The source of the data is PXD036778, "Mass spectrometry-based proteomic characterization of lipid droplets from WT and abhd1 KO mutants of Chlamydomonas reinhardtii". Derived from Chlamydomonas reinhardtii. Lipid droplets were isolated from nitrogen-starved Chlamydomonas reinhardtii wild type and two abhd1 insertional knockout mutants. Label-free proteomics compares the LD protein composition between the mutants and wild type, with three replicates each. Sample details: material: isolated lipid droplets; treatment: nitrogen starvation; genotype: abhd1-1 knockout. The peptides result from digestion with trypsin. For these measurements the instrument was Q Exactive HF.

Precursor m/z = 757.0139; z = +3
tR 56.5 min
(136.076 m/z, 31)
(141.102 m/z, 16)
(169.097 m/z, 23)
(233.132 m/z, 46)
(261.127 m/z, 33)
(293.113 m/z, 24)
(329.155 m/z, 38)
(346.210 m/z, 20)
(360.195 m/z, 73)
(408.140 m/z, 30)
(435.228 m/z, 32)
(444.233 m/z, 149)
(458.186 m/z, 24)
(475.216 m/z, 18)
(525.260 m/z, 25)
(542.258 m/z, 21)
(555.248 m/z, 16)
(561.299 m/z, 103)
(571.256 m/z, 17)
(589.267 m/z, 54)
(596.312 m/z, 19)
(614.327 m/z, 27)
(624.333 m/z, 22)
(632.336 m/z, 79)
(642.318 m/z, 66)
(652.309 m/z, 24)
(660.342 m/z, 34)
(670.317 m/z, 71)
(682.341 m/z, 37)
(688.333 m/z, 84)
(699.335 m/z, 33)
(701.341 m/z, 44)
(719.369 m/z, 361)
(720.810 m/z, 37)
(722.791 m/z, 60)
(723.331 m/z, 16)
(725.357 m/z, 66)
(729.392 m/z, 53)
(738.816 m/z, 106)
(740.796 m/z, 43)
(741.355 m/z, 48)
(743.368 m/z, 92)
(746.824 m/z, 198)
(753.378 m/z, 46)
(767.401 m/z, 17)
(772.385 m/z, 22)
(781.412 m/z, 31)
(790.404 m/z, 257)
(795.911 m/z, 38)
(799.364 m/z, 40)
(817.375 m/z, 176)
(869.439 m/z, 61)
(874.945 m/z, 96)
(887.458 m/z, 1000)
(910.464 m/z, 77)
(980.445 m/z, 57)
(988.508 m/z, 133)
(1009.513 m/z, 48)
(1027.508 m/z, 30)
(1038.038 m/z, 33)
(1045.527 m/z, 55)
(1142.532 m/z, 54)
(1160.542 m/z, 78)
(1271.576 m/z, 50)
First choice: M[Oxidation]LVDGGVEYEDGTPASASQQAK - 99%
Modifications: oxidation on M1
Calculated mass: 2268.0216 Da
Precursor error: -0.8 ppm
Intensity explained: 68%
Bond coverage: 14 of 21
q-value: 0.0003
Taxon: Chlamydomonas reinhardtii
Precursor neutral mass: 2268.020 Da
Stretches of unproven order: M1-L2, D4-G6, E10-D11, S18-Q19, Q20-K22
Annotated peaks: 887.46 = y9; 719.37 = y7; 790.40 = y8; 817.38 = b8; 444.23 = y9^2; 988.51 = y10; 561.30 = y5; 688.33 = b7; 632.34 = y6; 360.20 = b3; 670.32 = b7-18; 869.44 = y9-18; 980.45 = b9; 1045.53 = y11; 589.27 = b6; 1271.58 = y13-18; 233.13 = a2; 753.38 = b8-64; 799.36 = b8-18; 660.34 = a7; 261.13 = b2; 435.23 = y9-18^2; 136.08 = Imm-Y; 1027.51 = y11-18; 408.14 = internal YED; 614.33 = y6-18; 293.11 = internal EY; 169.10 = internal PA; 624.33 = b7-64; 542.26 = internal PASASQ; 346.21 = y3; 571.26 = b6-18; 141.10 = internal PA-28